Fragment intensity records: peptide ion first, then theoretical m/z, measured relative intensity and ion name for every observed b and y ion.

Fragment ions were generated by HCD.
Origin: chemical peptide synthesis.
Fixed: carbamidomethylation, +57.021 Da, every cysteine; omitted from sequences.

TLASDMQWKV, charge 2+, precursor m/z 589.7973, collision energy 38
118.086; 0.11 (y1)
215.139; 1.00 (b2)
246.181; 0.81 (y2)
286.176; 0.09 (b3)
432.261; 0.29 (y3)
691.360; 0.10 (y5)
893.419; 0.10 (y7)
964.456; 0.31 (y8)

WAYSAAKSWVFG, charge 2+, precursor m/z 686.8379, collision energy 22
223.108; 0.95 (y2)
258.124; 0.44 (b2)
322.176; 0.07 (y3)
421.187; 0.17 (b3)
508.219; 0.08 (b4)
526.253; 0.05 (b9^2)
558.280; 0.06 (y10^2)
575.788; 0.17 (b10^2)
579.256; 0.07 (b5)
595.287; 0.01 (y5)
649.322; 0.24 (b11^2)
650.293; 0.12 (b6)
723.382; 0.09 (y6)
778.388; 0.05 (b7)
794.420; 0.23 (y7)
865.457; 0.17 (y8)
952.489; 0.34 (y9)
1051.500; 0.18 (b9)
1115.552; 0.54 (y10)
1150.568; 1.00 (b10)
1186.589; 0.09 (y11)

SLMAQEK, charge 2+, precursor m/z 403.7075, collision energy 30
147.113; 0.22 (y1)
201.123; 0.31 (b2)
276.155; 0.16 (y2)
303.649; 0.02 (y5^2)
332.164; 0.01 (b3)
404.214; 0.17 (y3)
475.251; 0.42 (y4)
606.292; 1.00 (y5)
719.376; 0.03 (y6)

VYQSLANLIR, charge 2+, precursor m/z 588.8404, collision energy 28
175.119; 0.12 (y1)
263.139; 0.36 (b2)
288.203; 0.11 (y2)
293.687; 0.01 (y5^2)
350.229; 0.01 (y6^2)
391.198; 0.18 (b3)
393.745; 0.01 (y7^2)
401.287; 0.07 (y3)
457.775; 0.16 (y8^2)
478.230; 0.06 (b4)
515.330; 0.22 (y4)
539.306; 0.12 (y9^2)
586.367; 0.61 (y5)
591.314; 0.02 (b5)
662.351; 0.01 (b6)
699.451; 0.28 (y6)
776.394; 0.01 (b7)
786.483; 1.00 (y7)
889.478; 0.02 (b8)
914.542; 0.78 (y8)
1002.562; 0.01 (b9)
1077.605; 0.07 (y9)

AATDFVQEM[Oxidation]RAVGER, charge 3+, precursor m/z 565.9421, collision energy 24
143.081; 0.30 (b2)
175.119; 0.02 (y1)
244.129; 0.10 (b3)
304.162; 0.01 (y2)
344.198; 0.02 (y6^2)
359.156; 0.06 (b4)
361.183; 0.02 (y3)
417.716; 0.06 (y7^2)
460.251; 0.02 (y4)
482.237; 0.11 (y8^2)
506.225; 0.04 (b5)
531.289; 0.01 (y5)
546.267; 0.48 (y9^2)
583.269; 0.01 (b10^2)
595.801; 0.55 (y10^2)
605.293; 0.02 (b6)
618.788; 0.01 (b11^2)
668.322; 0.01 (b12^2)
669.335; 0.66 (y11^2)
726.849; 0.60 (y12^2)
733.352; 0.01 (b7)
761.354; 0.01 (b14^2)
777.372; 1.00 (y13^2)
812.891; 0.08 (y14^2)
834.425; 0.01 (y7)
862.394; 0.01 (b8)

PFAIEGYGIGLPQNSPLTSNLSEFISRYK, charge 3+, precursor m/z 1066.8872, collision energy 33
147.113; 0.11 (y1)
245.128; 0.56 (b2)
316.166; 1.00 (b3)
429.250; 0.15 (b4)
553.309; 0.20 (y4)
558.292; 0.20 (b5)
615.314; 0.11 (b6)
666.393; 0.08 (y5)
672.351; 0.07 (y11^2)
722.875; 0.05 (y12^2)
778.377; 0.07 (b7)
813.462; 0.13 (y6)
827.944; 0.13 (y14^2)
835.398; 0.08 (b8)
871.460; 0.09 (y15^2)
942.504; 0.08 (y7)
948.483; 0.11 (b9)
992.510; 0.06 (y17^2)
1005.504; 0.18 (b10)
1029.536; 0.24 (y8)
1041.037; 0.46 (y18^2)
1118.588; 0.11 (b11)
1126.089; 0.09 (y20^2)
1142.620; 0.11 (y9)
1256.663; 0.11 (y10)
1321.185; 0.06 (y24^2)
1343.695; 0.15 (y11)
1343.699; 0.15 (b13)
1444.743; 0.15 (y12)
1654.880; 0.25 (y14)

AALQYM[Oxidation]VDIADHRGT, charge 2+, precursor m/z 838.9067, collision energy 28
143.081; 0.06 (b2)
256.166; 0.45 (b3)
333.188; 0.12 (y3)
384.224; 0.81 (b4)
470.247; 1.00 (y4)
547.287; 0.17 (b5)
565.767; 0.07 (y10^2)
585.274; 0.38 (y5)
647.298; 0.28 (y11^2)
656.311; 0.47 (y6)
694.323; 0.15 (b6)
711.328; 0.42 (y12^2)
750.867; 0.12 (b13^2)
767.870; 0.53 (y13^2)
769.395; 0.52 (y7)
793.391; 0.16 (b7)
803.388; 0.10 (y14^2)
884.422; 0.73 (y8)
908.418; 0.12 (b8)
983.490; 0.50 (y9)
1021.502; 0.07 (b9)
1130.526; 0.46 (y10)
1293.589; 0.56 (y11)
1421.648; 0.10 (y12)

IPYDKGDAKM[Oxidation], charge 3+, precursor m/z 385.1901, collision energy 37
166.053; 1.00 (y1)
294.148; 0.35 (y2)
333.168; 0.26 (y6^2)
365.185; 0.55 (y3)
390.681; 0.28 (y7^2)
472.213; 0.21 (y8^2)
480.212; 0.08 (y4)
489.234; 0.06 (b4)
537.234; 0.66 (y5)
665.329; 0.35 (y6)
780.356; 0.48 (y7)
943.419; 0.18 (y8)

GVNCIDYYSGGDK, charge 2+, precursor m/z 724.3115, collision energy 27
136.074; 0.11 (immonium Y)
147.113; 0.08 (y1)
157.097; 0.17 (b2)
262.140; 0.03 (y2)
271.140; 0.17 (b3)
319.161; 0.03 (y3)
376.183; 0.11 (y4)
431.171; 0.15 (b4)
463.215; 0.26 (y5)
509.230; 0.02 (y9^2)
544.255; 0.07 (b5)
589.245; 0.11 (y10^2)
626.278; 0.26 (y6)
646.267; 0.24 (y11^2)
789.341; 0.30 (y7)
822.345; 0.02 (b7)
904.368; 1.00 (y8)
1017.452; 0.58 (y9)
1177.483; 0.27 (y10)
1291.526; 0.23 (y11)

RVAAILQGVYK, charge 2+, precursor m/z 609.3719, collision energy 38
147.113; 0.38 (y1)
256.171; 0.03 (b5^2)
310.176; 0.51 (y2)
312.713; 0.10 (b6^2)
327.214; 0.01 (b3)
376.742; 0.02 (b7^2)
398.251; 0.11 (b4)
405.253; 0.07 (b8^2)
409.245; 0.03 (y3)
466.266; 0.08 (y4)
511.335; 0.53 (b5)
594.325; 0.02 (y5)
624.419; 0.43 (b6)
752.478; 0.17 (b7)
809.499; 1.00 (b8)
891.530; 0.04 (y8)
908.568; 0.31 (b9)
962.567; 0.02 (y9)
1071.631; 0.08 (b10)

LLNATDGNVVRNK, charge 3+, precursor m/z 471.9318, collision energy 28
147.113; 0.18 (y1)
227.175; 0.20 (b2)
393.733; 0.06 (y7^2)
501.770; 0.13 (y9^2)
537.289; 0.22 (y10^2)
594.310; 1.00 (y11^2)
650.852; 0.33 (y12^2)
901.485; 0.07 (y8)
1002.533; 0.08 (y9)

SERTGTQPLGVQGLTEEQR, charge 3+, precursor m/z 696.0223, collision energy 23
175.119; 0.05 (y1)
217.082; 0.02 (b2)
303.178; 0.08 (y2)
331.659; 0.03 (y5^2)
373.183; 0.02 (b3)
380.683; 0.11 (b7^2)
388.201; 0.02 (y6^2)
416.712; 0.01 (y7^2)
429.209; 0.32 (b8^2)
432.220; 0.11 (y3)
474.231; 0.02 (b4)
480.741; 0.24 (y8^2)
485.751; 0.25 (b9^2)
514.262; 0.47 (b10^2)
530.275; 0.09 (y9^2)
531.252; 0.02 (b5)
558.786; 0.06 (y10^2)
561.263; 0.21 (y4)
563.796; 0.54 (b11^2)
627.826; 0.32 (b12^2)
632.300; 0.05 (b6)
656.336; 0.30 (b13^2)
662.310; 0.57 (y5)
663.854; 0.54 (y12^2)
712.878; 0.22 (b14^2)
727.884; 0.01 (y13^2)
760.358; 0.70 (b7)
763.402; 0.09 (b15^2)
775.394; 0.18 (y6)
827.923; 0.02 (b16^2)
832.416; 1.00 (y7)
857.411; 0.02 (b8)
857.442; 0.02 (y16^2)
892.445; 0.03 (b17^2)
935.492; 0.02 (y17^2)
956.474; 0.03 (b18^2)
960.474; 0.63 (y8)
970.495; 0.22 (b9)
1027.517; 0.27 (b10)
1059.543; 0.08 (y9)
1116.564; 0.36 (y10)
1126.585; 0.20 (b11)
1229.648; 0.03 (y11)
1254.644; 0.02 (b12)
1311.665; 0.02 (b13)
1326.701; 0.04 (y12)

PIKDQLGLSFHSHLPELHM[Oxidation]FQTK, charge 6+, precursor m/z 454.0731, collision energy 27
147.113; 0.15 (y1)
211.144; 0.10 (b2)
248.160; 0.10 (y2)
335.665; 0.06 (y5^2)
348.208; 0.03 (b6^2)
376.219; 0.04 (y3)
376.719; 0.05 (b7^2)
382.859; 0.51 (y9^3)
404.195; 0.06 (y6^2)
420.553; 0.04 (y10^3)
433.261; 0.07 (b8^2)
460.737; 0.14 (y7^2)
476.777; 0.04 (b9^2)
487.593; 0.43 (b13^3)
495.250; 0.08 (y12^3)
523.287; 0.18 (y4)
525.258; 0.14 (y8^2)
540.937; 0.10 (y13^3)
573.784; 1.00 (y9^2)
600.653; 0.09 (b16^3)
618.840; 0.07 (b11^2)
618.970; 0.11 (y15^3)
630.326; 0.05 (y10^2)
662.356; 0.16 (b12^2)
670.323; 0.15 (y5)
675.672; 0.09 (y17^3)
730.886; 0.14 (b13^2)
787.428; 0.07 (b14^2)
807.382; 0.10 (y6)
920.466; 0.06 (y7)

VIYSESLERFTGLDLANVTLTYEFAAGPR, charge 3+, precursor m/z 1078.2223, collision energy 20
175.119; 0.01 (y1)
213.160; 0.01 (b2)
272.172; 0.01 (y2)
329.193; 0.02 (y3)
400.230; 0.01 (y4)
471.267; 0.01 (y5)
618.336; 0.01 (y6)
747.378; 0.01 (y7)
748.393; 0.01 (b13^2)
805.907; 0.01 (b14^2)
862.449; 0.01 (b15^2)
897.967; 0.01 (b16^2)
910.442; 0.02 (y8)
954.497; 0.01 (y18^2)
954.989; 0.01 (b17^2)
1004.523; 0.04 (b18^2)
1005.021; 0.04 (y19^2)
1011.489; 0.04 (y9)
1055.047; 0.01 (b19^2)
1078.555; 1.00 (y20^2)
1111.589; 0.01 (b20^2)
1124.573; 0.02 (y10)
1162.113; 0.01 (b21^2)
1224.626; 0.01 (b10)
1225.621; 0.04 (y11)
1308.166; 0.01 (b23^2)
1324.690; 0.01 (y12)
1325.674; 0.01 (b11)
1382.695; 0.01 (b12)
1438.733; 0.01 (y13)
1510.754; 0.01 (y27^2)
1610.806; 0.01 (b14)